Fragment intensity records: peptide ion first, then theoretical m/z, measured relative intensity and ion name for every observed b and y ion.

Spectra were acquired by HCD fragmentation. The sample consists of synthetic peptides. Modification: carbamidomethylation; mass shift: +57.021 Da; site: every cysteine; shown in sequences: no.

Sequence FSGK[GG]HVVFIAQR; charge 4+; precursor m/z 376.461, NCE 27
  175.119   170 (y1)
  187.611   50 (y3^2)
  235.108   50 (b2)
  303.178   440 (y2)
  336.167   30 (b5^2)
  374.215   1000 (y3)
  385.701   70 (b6^2)
  435.235   130 (b7^2)
  487.299   90 (y4)
  508.769   130 (b8^2)
  565.311   20 (b9^2)
  634.367   60 (y5)
  671.326   40 (b5)
  733.436   10 (y6)
  770.394   70 (b6)
  869.463   160 (b7)
  1016.531   40 (b8)

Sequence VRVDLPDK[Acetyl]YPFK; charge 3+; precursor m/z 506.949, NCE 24
  147.113   40 (y1)
  235.640   40 (b4^2)
  256.177   10 (b2)
  277.652   10 (y4^2)
  292.182   10 (b5^2)
  294.181   30 (y2)
  340.708   20 (b6^2)
  362.705   20 (y5^2)
  391.234   200 (y3)
  468.745   1000 (y7^2)
  470.272   460 (b4)
  483.274   60 (b8^2)
  525.287   20 (y8^2)
  554.297   140 (y4)
  564.806   20 (b9^2)
  583.356   840 (b5)
  724.403   140 (y5)
  795.436   40 (b7)
  839.430   270 (y6)
  936.483   230 (y7)
  965.541   60 (b8)
  1128.605   20 (b9)

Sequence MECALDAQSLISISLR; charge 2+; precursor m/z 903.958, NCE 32
  175.119   210 (y1)
  261.090   230 (b2)
  288.203   90 (y2)
  375.235   420 (y3)
  421.121   410 (b3)
  488.319   100 (y4)
  492.158   200 (b4)
  575.351   650 (y5)
  605.242   80 (b5)
  688.435   310 (y6)
  720.269   80 (b6)
  801.519   180 (y7)
  888.551   550 (y8)
  1016.610   540 (y9)
  1087.647   630 (y10)
  1202.674   1000 (y11)
  1315.758   530 (y12)
  1386.795   280 (y13)
  1546.826   120 (y14)

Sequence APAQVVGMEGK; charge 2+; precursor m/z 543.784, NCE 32
  147.113   140 (y1)
  169.097   760 (b2)
  204.134   460 (y2)
  240.134   220 (b3)
  310.657   10 (y6^2)
  333.177   210 (y3)
  368.193   240 (b4)
  424.221   30 (y8^2)
  464.217   120 (y4)
  467.261   140 (b5)
  508.266   960 (y10^2)
  521.239   690 (y5)
  566.330   50 (b6)
  620.307   890 (y6)
  623.351   30 (b7)
  719.376   800 (y7)
  754.392   20 (b8)
  847.434   470 (y8)
  883.434   70 (b9)
  918.471   1000 (y9)
  1015.524   80 (y10)

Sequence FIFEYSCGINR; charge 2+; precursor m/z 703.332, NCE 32
  175.119   60 (y1)
  261.160   350 (b2)
  289.162   60 (y2)
  402.246   10 (y3)
  408.228   50 (b3)
  435.200   20 (y7^2)
  459.267   100 (y4)
  537.271   40 (b4)
  573.256   10 (y9^2)
  619.298   150 (y5)
  706.330   430 (y6)
  869.393   650 (y7)
  998.436   420 (y8)
  1145.504   1000 (y9)
  1258.589   30 (y10)

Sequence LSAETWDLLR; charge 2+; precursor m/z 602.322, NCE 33
  175.119   230 (y1)
  201.123   400 (b2)
  272.160   70 (b3)
  288.203   130 (y2)
  351.700   20 (y5^2)
  401.203   60 (b4)
  401.287   380 (y3)
  402.224   40 (y6^2)
  502.251   20 (b5)
  516.314   400 (y4)
  702.393   610 (y5)
  803.441   1000 (y6)
  932.484   530 (y7)
  1003.521   850 (y8)
  1090.553   670 (y9)

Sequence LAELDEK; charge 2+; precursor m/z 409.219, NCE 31
  147.113   210 (y1)
  185.128   410 (b2)
  276.155   620 (y2)
  314.171   130 (b3)
  391.182   360 (y3)
  504.266   400 (y4)
  633.309   560 (y5)
  704.346   1000 (y6)

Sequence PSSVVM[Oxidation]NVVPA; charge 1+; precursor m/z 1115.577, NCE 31
  272.124   100 (b3)
  371.193   340 (b4)
  470.261   410 (b5)
  617.296   270 (b6)
  731.339   410 (b7)
  830.408   1000 (b8)
  929.476   570 (b9)

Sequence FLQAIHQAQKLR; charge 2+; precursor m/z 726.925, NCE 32
  175.119   160 (y1)
  261.160   170 (b2)
  288.203   60 (y2)
  389.218   320 (b3)
  416.298   70 (y3)
  440.759   230 (y7^2)
  460.255   350 (b4)
  497.301   90 (y8^2)
  532.820   180 (y9^2)
  544.357   70 (y4)
  573.340   60 (b5)
  596.849   250 (y10^2)
  615.394   260 (y5)
  653.391   150 (y11^2)
  710.398   100 (b6)
  743.452   420 (y6)
  838.457   60 (b7)
  880.511   1000 (y7)
  909.494   20 (b8)
  993.595   340 (y8)
  1037.553   30 (b9)
  1064.632   400 (y9)
  1165.648   20 (b10)
  1192.691   220 (y10)

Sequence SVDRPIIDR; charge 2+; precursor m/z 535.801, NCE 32
  175.119   1000 (y1)
  187.108   130 (b2)
  290.146   30 (y2)
  302.135   30 (b3)
  307.187   40 (y5^2)
  385.238   520 (y6^2)
  403.230   40 (y3)
  442.751   30 (y7^2)
  458.236   200 (b4)
  516.314   30 (y4)
  613.367   530 (y5)
  668.373   130 (b6)
  781.457   120 (b7)
  896.484   660 (b8)